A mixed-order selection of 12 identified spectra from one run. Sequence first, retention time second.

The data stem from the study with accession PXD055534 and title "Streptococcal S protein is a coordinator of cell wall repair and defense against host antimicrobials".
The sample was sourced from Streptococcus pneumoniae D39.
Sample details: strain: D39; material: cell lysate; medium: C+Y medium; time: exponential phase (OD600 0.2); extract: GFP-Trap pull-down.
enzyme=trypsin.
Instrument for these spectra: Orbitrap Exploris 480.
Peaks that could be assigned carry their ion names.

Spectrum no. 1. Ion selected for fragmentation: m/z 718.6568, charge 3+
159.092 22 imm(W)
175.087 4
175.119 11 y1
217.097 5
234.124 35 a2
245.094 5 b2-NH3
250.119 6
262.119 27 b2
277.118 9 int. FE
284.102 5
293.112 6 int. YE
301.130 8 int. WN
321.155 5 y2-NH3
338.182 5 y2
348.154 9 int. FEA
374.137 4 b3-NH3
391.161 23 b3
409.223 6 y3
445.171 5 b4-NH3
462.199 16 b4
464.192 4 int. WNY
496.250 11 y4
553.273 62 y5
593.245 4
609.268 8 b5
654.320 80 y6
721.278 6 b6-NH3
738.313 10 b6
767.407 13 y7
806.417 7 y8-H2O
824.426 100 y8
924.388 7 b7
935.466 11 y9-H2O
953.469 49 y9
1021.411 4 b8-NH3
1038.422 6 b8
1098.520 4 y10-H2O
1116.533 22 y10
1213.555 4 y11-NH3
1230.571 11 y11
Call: NFEAFEWNYEGLTGSAYR
Conf.: 99%
Runners-up: nothing close
RT: 122.6 min

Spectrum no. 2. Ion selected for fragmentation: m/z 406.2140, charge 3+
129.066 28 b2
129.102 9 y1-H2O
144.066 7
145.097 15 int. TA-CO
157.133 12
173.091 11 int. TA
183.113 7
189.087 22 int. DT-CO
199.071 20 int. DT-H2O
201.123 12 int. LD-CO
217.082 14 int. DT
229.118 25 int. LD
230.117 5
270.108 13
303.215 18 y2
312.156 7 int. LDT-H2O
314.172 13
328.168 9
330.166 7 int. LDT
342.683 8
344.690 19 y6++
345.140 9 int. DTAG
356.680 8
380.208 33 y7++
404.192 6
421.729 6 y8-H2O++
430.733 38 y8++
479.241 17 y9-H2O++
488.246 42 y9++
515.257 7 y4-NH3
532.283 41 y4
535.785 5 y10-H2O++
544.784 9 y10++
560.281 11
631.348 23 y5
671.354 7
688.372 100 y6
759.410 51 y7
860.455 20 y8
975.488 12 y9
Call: GALDTAGVNDRK
Conf.: 99%
Runners-up: nothing close
RT: 37.5 min

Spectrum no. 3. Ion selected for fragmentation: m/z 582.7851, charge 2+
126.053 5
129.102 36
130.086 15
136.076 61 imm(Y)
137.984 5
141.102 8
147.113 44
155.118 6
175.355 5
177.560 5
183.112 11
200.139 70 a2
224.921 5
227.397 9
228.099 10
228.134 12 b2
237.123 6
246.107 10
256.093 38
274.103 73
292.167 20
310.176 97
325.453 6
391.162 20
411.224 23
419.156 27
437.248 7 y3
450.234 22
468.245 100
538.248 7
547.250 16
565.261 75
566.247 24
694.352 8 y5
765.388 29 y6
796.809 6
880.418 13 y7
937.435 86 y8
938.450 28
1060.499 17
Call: NIGDAQEVYR
Conf.: 99%
Runners-up: nothing close
RT: 54.9 min

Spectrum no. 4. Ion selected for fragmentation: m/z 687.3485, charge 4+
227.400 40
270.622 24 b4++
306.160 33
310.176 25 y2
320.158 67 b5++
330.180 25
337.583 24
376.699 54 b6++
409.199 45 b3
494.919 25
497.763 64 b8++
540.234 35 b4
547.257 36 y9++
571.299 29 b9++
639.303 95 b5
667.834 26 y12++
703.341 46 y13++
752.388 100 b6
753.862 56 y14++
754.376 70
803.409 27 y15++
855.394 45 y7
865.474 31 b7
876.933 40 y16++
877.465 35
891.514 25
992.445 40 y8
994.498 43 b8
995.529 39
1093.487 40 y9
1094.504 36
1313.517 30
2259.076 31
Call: RDHMVLLEFVTAAGITHGMDELYK
Conf.: 99%
Runners-up: nothing close
RT: 128.8 min

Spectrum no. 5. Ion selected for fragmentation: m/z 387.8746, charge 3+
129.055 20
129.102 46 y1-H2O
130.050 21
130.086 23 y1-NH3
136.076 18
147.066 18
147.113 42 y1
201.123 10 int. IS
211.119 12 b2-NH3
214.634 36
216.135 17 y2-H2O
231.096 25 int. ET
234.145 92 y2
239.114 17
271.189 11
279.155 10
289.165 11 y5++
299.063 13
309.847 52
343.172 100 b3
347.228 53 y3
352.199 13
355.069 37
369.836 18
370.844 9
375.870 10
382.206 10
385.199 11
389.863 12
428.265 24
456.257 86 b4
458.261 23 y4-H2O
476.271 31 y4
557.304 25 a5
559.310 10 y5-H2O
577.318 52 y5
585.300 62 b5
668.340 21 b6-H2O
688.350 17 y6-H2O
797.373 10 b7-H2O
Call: ARDLETEISK
Conf.: 99%
Runners-up: nothing close
RT: 44.8 min

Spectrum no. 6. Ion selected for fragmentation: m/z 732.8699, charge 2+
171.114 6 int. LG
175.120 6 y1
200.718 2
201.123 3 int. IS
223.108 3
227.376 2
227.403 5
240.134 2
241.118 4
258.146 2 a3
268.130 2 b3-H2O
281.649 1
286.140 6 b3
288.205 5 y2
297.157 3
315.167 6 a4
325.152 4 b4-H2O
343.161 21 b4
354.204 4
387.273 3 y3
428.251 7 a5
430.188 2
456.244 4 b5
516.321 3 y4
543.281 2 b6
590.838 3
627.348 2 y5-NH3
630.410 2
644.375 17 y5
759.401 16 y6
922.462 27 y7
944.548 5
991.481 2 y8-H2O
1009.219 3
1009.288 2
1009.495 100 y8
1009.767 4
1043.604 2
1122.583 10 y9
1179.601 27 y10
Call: GDLGISYDQEVLR
Conf.: 99%
Runners-up: nothing close
RT: 91.4 min

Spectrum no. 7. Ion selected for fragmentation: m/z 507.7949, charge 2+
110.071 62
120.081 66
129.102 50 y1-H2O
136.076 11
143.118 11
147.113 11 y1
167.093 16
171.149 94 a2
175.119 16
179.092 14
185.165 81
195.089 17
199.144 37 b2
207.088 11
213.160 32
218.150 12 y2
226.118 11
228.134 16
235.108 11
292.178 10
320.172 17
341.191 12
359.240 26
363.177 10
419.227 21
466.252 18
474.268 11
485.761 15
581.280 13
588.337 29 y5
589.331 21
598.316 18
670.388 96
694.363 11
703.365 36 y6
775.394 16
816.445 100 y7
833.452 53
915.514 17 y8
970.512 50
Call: VVLDLQEAK
Conf.: 99%
Runners-up: nothing close
Looks chimeric with: VLNPQHYPVDLAR/3 at m/z 507.94, with y1 175.119, b2 213.160, y3 359.240, y4 474.268, y6 670.388, y7 833.452, y8 970.512
RT: 74.0 min

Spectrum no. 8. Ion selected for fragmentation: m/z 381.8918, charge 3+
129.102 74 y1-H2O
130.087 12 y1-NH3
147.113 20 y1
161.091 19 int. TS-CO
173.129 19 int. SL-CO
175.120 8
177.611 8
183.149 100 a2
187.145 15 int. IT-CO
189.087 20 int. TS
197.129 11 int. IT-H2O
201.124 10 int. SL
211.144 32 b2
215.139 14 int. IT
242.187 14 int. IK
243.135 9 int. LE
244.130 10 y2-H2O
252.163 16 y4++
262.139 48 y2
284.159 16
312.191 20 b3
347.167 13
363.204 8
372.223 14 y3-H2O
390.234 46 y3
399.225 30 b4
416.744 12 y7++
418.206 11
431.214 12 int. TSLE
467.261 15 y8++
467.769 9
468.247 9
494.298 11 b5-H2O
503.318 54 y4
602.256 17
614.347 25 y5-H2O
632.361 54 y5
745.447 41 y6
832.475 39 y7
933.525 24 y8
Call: PITSLEIKDK
Conf.: 99%
Runners-up: nothing close
RT: 59.9 min

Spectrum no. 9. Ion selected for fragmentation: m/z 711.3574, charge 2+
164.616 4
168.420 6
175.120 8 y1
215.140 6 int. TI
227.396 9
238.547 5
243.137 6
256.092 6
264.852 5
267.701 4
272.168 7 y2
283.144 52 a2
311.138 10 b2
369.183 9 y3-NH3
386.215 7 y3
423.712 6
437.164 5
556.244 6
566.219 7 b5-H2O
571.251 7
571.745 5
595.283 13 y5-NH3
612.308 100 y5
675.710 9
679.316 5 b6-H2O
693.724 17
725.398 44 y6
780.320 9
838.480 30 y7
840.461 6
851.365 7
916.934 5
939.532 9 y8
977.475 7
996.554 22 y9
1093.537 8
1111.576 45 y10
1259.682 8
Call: YFDGTIIPENPR
Conf.: 99%
Runners-up: nothing close
RT: 90.3 min

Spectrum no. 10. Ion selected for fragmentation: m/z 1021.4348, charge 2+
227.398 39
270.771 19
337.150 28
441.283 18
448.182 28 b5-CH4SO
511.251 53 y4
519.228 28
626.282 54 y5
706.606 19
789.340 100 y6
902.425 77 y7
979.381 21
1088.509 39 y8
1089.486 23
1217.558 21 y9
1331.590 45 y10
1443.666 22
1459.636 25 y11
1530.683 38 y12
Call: SGGYM[Oxidation]AQNEWIYDSNYK
Conf.: 99%
Runners-up: nothing close
RT: 85.5 min

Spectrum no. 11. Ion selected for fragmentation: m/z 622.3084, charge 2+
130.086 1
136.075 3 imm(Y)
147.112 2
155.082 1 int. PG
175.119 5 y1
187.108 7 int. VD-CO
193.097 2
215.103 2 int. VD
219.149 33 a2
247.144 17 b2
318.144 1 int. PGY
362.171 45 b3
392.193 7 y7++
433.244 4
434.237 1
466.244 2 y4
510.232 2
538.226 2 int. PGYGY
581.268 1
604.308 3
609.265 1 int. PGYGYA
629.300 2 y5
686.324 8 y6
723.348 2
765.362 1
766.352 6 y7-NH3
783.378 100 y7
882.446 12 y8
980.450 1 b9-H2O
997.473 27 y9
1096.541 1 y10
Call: FVDVPGYGYAR
Conf.: 99%
Runners-up: nothing close
RT: 83.7 min

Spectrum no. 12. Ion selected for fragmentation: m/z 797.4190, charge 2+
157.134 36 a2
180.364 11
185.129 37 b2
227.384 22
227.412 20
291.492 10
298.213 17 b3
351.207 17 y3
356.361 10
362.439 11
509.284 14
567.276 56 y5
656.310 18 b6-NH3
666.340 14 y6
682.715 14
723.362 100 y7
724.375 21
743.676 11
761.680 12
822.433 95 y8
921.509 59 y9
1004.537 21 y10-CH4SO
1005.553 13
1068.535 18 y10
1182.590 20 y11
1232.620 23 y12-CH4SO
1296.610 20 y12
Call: ALLNNM[Oxidation]VVGVSEGFK
Conf.: 99%
Runners-up: nothing close
RT: 105.4 min